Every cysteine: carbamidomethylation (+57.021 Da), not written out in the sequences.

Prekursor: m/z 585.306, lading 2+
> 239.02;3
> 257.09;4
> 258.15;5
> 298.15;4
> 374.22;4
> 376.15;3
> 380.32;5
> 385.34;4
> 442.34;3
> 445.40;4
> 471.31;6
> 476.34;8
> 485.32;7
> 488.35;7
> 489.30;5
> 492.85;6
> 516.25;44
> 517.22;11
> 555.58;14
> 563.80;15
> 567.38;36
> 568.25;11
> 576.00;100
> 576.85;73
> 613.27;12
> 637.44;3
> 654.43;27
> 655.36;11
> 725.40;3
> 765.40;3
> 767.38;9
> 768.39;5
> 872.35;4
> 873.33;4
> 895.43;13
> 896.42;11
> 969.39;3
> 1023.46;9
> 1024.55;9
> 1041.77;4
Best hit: [Delta:H(2)C(2)]-RDFAPPGQQK (prob. 75%)
Precursor neutral mass: 1168.597 Da
Peaks accounted for:
257.09,y2-H2O+
258.15,y2-NH3+
298.15,b2+
488.35,a4+
516.25,b4+
517.22,b4+ isotope
576.00,parent-H2O++
613.27,b5+
654.43,y6+
655.36,y6+ isotope
725.40,y7+
767.38,b7+
768.39,b7+ isotope
872.35,y8+
895.43,b8+
969.39,y9-H2O+
1023.46,b9+

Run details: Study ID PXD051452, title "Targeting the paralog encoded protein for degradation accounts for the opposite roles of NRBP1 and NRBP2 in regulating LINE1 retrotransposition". Material from Homo sapiens was analysed. Digestion of the proteins employed trypsin. Fragment tolerance: 0.5 m/z.